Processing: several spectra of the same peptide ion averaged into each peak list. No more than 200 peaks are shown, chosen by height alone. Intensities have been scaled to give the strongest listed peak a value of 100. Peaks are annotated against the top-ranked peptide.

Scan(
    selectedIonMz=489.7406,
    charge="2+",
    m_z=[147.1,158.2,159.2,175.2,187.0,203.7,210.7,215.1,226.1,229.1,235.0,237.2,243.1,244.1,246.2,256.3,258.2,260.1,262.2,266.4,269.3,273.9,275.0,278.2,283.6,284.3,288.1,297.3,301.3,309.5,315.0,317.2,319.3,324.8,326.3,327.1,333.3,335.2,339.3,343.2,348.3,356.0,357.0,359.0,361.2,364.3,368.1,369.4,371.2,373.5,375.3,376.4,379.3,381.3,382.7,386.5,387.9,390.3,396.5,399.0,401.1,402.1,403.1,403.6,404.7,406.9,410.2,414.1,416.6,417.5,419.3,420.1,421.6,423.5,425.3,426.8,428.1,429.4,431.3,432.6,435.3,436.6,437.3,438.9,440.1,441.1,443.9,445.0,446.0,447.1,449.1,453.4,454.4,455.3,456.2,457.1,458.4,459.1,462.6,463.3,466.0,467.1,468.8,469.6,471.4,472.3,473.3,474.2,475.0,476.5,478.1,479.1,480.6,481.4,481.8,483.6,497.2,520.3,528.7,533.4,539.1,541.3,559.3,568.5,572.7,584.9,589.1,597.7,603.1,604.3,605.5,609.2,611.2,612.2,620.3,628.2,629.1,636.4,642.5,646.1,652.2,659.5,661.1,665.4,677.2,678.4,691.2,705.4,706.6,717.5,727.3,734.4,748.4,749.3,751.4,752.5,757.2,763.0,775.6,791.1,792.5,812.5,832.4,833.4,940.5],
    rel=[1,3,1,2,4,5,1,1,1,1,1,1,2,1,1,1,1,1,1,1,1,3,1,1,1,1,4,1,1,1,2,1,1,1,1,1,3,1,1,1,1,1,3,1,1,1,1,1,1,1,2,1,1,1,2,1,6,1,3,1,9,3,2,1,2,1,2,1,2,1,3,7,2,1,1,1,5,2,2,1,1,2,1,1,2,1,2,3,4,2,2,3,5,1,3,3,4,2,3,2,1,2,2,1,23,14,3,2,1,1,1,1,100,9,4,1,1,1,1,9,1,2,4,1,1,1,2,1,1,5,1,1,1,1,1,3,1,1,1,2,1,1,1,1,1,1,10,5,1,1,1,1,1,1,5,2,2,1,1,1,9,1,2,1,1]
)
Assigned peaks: 288.1 = b_3; 333.3 = y_3; 357.0 = b_4-H2O; 420.1 = y_4; 428.1 = b_5-H2O; 446.0 = b_5; 480.6 = precursor-H2O++; 533.4 = y_5; 541.3 = b_6-H2O; 559.3 = b_6; 604.3 = y_6; 628.2 = b_7-H2O; 629.1 = b_7-H2O iso1; 691.2 = y_7; 792.5 = y_8; 832.4 = b_9; 833.4 = b_9 iso1
Possible sequences:
1. DATSAISEGK [99%]
Mods: none; Formula: C39H67N11O18; Calculated monoisotopic mass: 977.4666 Da; Backbone bonds with an ion: 7 of 9; Protein: tRNA-dihydrouridine(47) synthase [NAD(P)(+)] (dus3, Q9UTH9); Location: 178-187; Species: Schizosaccharomyces pombe; Stretches of unproven order: D1-A2, E8-G9

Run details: Biological source: Schizosaccharomyces pombe. Fragmentation mode: CID. MS2 resolution: low (0.5 m/z tolerance).